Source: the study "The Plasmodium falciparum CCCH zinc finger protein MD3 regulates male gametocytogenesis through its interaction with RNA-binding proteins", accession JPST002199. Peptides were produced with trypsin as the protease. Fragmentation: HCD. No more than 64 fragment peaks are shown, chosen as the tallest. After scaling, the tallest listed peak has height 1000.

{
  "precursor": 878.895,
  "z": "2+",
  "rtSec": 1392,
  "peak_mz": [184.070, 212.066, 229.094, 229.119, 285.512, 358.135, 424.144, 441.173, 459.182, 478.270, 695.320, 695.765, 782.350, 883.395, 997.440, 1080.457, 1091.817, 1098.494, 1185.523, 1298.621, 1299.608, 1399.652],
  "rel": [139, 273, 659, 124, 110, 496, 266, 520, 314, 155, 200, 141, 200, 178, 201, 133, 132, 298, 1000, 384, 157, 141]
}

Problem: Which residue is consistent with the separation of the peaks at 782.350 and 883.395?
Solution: Between the peaks lies a gap of 101.045, matching threonine (T), for which the residue mass is 101.048.

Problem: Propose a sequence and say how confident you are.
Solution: NNETISTNTSGC(cam)SMIK
Confidence in the match: confident

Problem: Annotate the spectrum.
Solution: 212.066 = b2-17; 229.094 = b2; 358.135 = b3; 441.173 = b4-18; 459.182 = b4; 478.270 = y4; 695.320 = y6; 782.350 = y7; 883.395 = y8; 997.440 = y9; 1098.494 = y10; 1185.523 = y11; 1298.621 = y12; 1399.652 = y13

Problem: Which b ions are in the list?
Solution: b2, b3 and b4.

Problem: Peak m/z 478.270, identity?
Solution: m/z 478.270: y4, the last 4 residues (SMIK), charge 1+.

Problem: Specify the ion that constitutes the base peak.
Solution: m/z 1185.523 is labelled y11, which refers to the last 11 residues (STNTSGCSMIK), charge 1+.

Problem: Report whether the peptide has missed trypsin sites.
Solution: No site was missed.